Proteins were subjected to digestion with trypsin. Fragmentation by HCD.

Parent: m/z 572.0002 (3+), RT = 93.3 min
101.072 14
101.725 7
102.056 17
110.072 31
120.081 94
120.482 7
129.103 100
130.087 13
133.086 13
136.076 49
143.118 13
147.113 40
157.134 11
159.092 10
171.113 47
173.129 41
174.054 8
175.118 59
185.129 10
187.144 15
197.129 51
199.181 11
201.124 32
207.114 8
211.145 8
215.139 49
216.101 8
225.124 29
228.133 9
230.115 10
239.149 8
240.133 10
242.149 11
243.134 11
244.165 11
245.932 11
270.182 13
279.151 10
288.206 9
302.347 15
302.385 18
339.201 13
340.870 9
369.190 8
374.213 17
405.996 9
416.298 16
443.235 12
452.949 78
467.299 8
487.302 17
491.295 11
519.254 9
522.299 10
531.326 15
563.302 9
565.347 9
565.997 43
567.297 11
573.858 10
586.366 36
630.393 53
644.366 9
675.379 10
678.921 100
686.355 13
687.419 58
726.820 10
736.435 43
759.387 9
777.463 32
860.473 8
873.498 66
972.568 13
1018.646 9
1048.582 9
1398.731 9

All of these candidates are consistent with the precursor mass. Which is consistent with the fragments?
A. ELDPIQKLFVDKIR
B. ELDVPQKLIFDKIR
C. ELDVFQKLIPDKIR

A, sequence ELDPIQKLFVDKIR. Number of matched b and y ions: 11 for A, 7 for B and 7 for C.

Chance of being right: 99%
What each peak is:
101.07 imm(Q)
102.06 a(1)
120.08 imm(F)
175.12 y(1)
215.14 a(2)
225.12 b(2)-H2O
243.13 b(2)
288.21 y(2)
339.20 internal PIQ
416.30 y(3)
452.95 y(11)^3+
467.30 internal PIQK
491.30 y(12)^3+
531.33 y(4)
565.35 y(9)-NH3^2+
566.00 p-H2O^3+
573.86 y(9)^2+
630.39 y(5)
678.92 y(11)^2+
736.44 y(12)^2+
777.46 y(6)
1018.65 y(8)